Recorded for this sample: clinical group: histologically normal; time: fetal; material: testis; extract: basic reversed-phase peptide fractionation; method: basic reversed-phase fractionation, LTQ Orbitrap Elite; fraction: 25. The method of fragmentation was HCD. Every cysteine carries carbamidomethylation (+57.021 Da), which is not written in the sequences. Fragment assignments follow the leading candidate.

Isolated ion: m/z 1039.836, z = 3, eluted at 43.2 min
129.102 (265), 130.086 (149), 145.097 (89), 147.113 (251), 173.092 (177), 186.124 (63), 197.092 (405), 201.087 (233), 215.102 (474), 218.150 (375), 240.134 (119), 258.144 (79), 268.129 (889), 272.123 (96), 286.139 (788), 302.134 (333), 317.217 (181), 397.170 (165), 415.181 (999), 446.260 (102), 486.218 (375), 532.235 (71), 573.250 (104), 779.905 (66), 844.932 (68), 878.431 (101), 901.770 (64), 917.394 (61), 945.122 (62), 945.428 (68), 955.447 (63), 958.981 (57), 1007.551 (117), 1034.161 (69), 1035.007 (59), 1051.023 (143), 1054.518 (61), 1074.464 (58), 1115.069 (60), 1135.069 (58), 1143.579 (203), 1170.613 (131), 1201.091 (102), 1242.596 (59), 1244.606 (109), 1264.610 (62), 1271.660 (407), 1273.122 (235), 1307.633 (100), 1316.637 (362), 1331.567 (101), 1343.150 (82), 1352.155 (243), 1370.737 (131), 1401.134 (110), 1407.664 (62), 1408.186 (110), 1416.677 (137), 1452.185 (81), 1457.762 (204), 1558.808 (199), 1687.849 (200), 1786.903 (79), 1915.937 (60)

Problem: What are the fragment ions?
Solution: b4 (415.181), b3-H2O (268.129), b3 (286.139), b2 (215.102), y10 (1271.660), b2-H2O (197.092), y2 (218.150), b5 (486.218), y24^2 (1316.637), int TAE (302.134), y1-H2O (129.102), y1 (147.113), y25^2 (1352.155), y23^2 (1273.122), int AE (201.087), y12 (1457.762), y20^2 (1143.579), y14 (1687.849), y13 (1558.808), y3 (317.217), int TA (173.092), b4-H2O (397.170), y1-NH3 (130.086), y18^2 (1051.023), y26^2 (1416.677), y11 (1370.737), y9 (1170.613), y8 (1007.551), b26^2 (1401.134), y22^2 (1244.606), b6 (573.250), y4 (446.260), y21^2 (1201.091), b14 (1331.567), y24-H2O^2 (1307.633), int AEA (272.123), int TA-CO (145.097), y25-H2O^2 (1343.150), y27^2 (1452.185), y15 (1786.903), a3 (258.144), precursor-NH3^3 (1034.161), y13^2 (779.905), int GK (186.124), y23-NH3^2 (1264.610), y26-H2O^2 (1407.664), y19^2 (1115.069), b12 (1074.464), y20-NH3^2 (1135.069)

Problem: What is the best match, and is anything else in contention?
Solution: [Acetyl]-ATAEASGSDGKGQEVETSVTYYRLEEVAK
Chance of being right: 0.99

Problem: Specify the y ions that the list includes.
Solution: y1, y2, y3, y4, y8, y9, y10, y11, y12, y13, y14, y15, y18, y19, y20, y21, y22, y23, y24, y25, y26 and y27.

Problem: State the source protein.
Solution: Cytochrome b5 type B (CYB5B, O43169), residues 6 to 34.

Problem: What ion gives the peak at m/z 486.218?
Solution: The peak at m/z 486.218 is the ion b5, which here means the first 5 residues (ATAEA), charge 1+.